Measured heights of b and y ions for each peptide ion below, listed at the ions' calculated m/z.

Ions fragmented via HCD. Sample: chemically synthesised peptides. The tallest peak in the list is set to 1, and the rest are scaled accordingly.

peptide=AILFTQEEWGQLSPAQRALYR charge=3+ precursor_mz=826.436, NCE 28
175.12 (0.05) [y1]
185.13 (0.48) [b2]
298.21 (0.44) [b3]
445.28 (0.05) [b4]
487.78 (0.10) [y8++]
531.30 (0.10) [y9++]
546.33 (0.04) [b5]
587.84 (0.04) [y10++]
651.87 (0.05) [y11++]
680.38 (0.30) [y12++]
773.42 (0.33) [y13++]
803.43 (0.04) [b7]
837.94 (0.36) [y14++]
902.46 (0.47) [y15++]
966.49 (0.46) [y16++]
1017.01 (1.00) [y17++]
1061.59 (0.05) [y9]
1090.55 (0.81) [y18++]
1118.55 (0.13) [b9]
1147.09 (0.52) [y19++]

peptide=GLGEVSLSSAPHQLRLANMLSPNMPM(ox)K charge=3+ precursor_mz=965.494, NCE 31
147.11 (0.22) [y1]
171.11 (0.26) [b2]
228.13 (0.33) [b3]
294.15 (0.08) [y2]
357.18 (0.64) [b4]
391.20 (1.00) [y3]
456.25 (0.10) [b5]
522.24 (0.12) [y4]
543.28 (0.12) [b6]
733.34 (0.41) [y6]
820.37 (0.12) [y7]
933.45 (0.24) [y8]
997.51 (0.50) [y17++]
998.52 (0.64) [b11]
1033.03 (0.13) [y18++]
1076.54 (0.29) [y19++]
1120.06 (0.39) [y20++]
1176.60 (0.24) [y21++]
1220.12 (0.34) [y22++]
1263.63 (0.32) [b13]

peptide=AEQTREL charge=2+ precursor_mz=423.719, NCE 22
132.10 (0.07) [y1]
201.09 (0.55) [b2]
323.68 (0.16) [y5++]
329.15 (0.07) [b3]
358.17 (0.04) [b6++]
388.20 (0.07) [y6++]
417.25 (0.07) [y3]
518.29 (0.36) [y4]
646.35 (1.00) [y5]
715.34 (0.08) [b6]
775.39 (0.02) [y6]

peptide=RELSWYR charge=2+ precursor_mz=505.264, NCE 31
175.12 (1.00) [y1]
286.15 (0.10) [b2]
336.68 (0.04) [b5++]
338.18 (0.05) [y2]
399.24 (0.08) [b3]
486.27 (0.24) [b4]
524.26 (0.05) [y3]
611.29 (0.17) [y4]
672.35 (0.70) [b5]
724.38 (0.43) [y5]
835.41 (0.61) [b6]
853.42 (0.50) [y6]

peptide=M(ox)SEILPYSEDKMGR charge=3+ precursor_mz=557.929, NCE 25
175.12 (0.02) [y1]
232.14 (0.01) [y2]
235.07 (0.18) [b2]
246.14 (0.02) [y4++]
303.66 (0.02) [y5++]
363.18 (0.02) [y3]
364.12 (0.13) [b3]
368.18 (0.01) [y6++]
411.69 (0.04) [y7++]
477.20 (0.06) [b4]
491.28 (0.03) [y4]
493.22 (0.03) [y8++]
541.75 (1.00) [y9++]
590.29 (0.03) [b5]
598.29 (0.56) [y10++]
606.30 (0.12) [y5]
654.83 (0.31) [y11++]
687.34 (0.01) [b6]
719.36 (0.23) [y12++]
735.35 (0.03) [y6]
762.87 (0.17) [y13++]
822.38 (0.07) [y7]
985.44 (0.03) [y8]
1082.49 (0.13) [y9]
1195.58 (0.01) [y10]

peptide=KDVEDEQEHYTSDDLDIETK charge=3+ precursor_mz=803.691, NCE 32
147.11 (0.34) [y1]
244.13 (0.77) [b2]
248.16 (1.00) [y2]
343.20 (0.48) [b3]
377.20 (0.32) [y3]
472.24 (0.13) [b4]
490.29 (0.40) [y4]
555.74 (0.22) [b9++]
587.27 (0.10) [b5]
605.31 (0.16) [y5]
637.27 (0.07) [b10++]
718.40 (0.15) [y6]
718.83 (0.15) [y12++]
788.82 (0.08) [b13++]
833.43 (0.21) [y7]
844.37 (0.09) [b7]
846.34 (0.19) [b14++]
902.88 (0.13) [b15++]
911.90 (0.11) [y15++]
948.45 (0.14) [y8]
960.39 (0.32) [b16++]
969.42 (0.23) [y16++]
973.41 (0.15) [b8]
1033.94 (0.40) [y17++]
1035.48 (0.29) [y9]
1083.47 (0.53) [y18++]
1110.47 (0.11) [b9]
1136.53 (0.68) [y10]
1299.60 (0.31) [y11]
1436.65 (0.11) [y12]

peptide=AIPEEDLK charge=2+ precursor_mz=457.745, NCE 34
147.11 (0.50) [y1]
185.13 (0.28) [b2]
260.20 (0.86) [y2]
365.68 (0.88) [y6++]
375.22 (0.15) [y3]
504.27 (0.31) [y4]
633.31 (0.45) [y5]
730.36 (1.00) [y6]
768.38 (0.02) [b7]

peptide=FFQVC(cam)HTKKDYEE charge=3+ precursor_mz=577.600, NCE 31
148.06 (0.19) [y1]
277.10 (0.06) [y2]
295.14 (0.23) [b2]
423.20 (0.09) [b3]
440.17 (0.05) [y3]
525.25 (0.11) [y8++]
605.26 (0.31) [y9++]
654.80 (0.52) [y10++]
683.29 (0.12) [y5]
718.83 (1.00) [y11++]
727.85 (0.05) [b11++]
792.36 (0.95) [y12++]
792.37 (0.95) [b12++]
811.38 (0.11) [y6]
912.43 (0.15) [y7]
1049.49 (0.14) [y8]
1209.52 (0.11) [y9]
1308.59 (0.04) [y10]

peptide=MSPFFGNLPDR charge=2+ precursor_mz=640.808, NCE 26
175.12 (0.02) [y1]
219.08 (0.05) [b2]
290.15 (0.01) [y2]
316.13 (0.01) [b3]
387.20 (0.08) [y3]
409.71 (0.01) [y7++]
463.20 (0.01) [b4]
483.25 (0.01) [y8++]
500.28 (0.02) [y4]
531.77 (1.00) [y9++]
575.29 (0.08) [y10++]
610.27 (0.01) [b5]
614.33 (0.02) [y5]
671.35 (0.17) [y6]
818.42 (0.23) [y7]
894.42 (0.01) [b8]
965.48 (0.07) [y8]
1062.54 (0.13) [y9]
1149.57 (0.03) [y10]